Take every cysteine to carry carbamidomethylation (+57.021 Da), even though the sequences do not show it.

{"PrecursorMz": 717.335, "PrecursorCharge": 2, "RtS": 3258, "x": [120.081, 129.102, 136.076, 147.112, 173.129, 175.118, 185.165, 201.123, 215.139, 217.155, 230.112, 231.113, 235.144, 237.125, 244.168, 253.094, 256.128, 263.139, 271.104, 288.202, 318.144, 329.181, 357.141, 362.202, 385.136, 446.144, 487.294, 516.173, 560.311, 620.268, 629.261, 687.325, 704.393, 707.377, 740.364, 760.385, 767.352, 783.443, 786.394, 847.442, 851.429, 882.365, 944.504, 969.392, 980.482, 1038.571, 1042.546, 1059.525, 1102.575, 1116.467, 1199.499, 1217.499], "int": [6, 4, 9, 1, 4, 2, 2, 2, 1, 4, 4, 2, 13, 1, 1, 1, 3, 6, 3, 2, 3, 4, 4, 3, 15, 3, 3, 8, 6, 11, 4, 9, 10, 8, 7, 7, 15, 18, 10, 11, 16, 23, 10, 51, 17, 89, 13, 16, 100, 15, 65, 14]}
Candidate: KEAM[+31.9898]GAFDSFTVV (85%)
PTMs: dioxidation on M4
Chemical formula: C63H96N14O22S
Explained intensity: 32%
Bonds covered: 7 of 12
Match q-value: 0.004
Source protein: Oxygen-evolving enhancer protein 2, chloroplastic (PSBP, P11471)
Position in protein: 233-245
Measured neutral mass: 1432.655 Da
Residues whose order the peaks leave open: K1-A3, M4-A6
Matched peaks:
120.081	imm. F
217.155	y2
329.181	b3
620.268	b6
767.352	b7
882.365	b8
969.392	b9
1116.467	b10
1199.499	b11-18
1217.499	b11

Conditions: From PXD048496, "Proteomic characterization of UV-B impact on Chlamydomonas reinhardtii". Taxonomy: Chlamydomonas reinhardtii. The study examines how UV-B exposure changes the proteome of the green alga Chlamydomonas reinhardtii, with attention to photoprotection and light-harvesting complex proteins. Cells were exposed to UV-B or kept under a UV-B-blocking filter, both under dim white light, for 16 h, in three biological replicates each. The sample: material: cells, membrane-enriched pellet; treatment: control (UV-B blocked); time: 16 h; medium: High Salt Medium. Proteins were proteolysed with trypsin. Measurements were performed with Q Exactive HF as the instrument.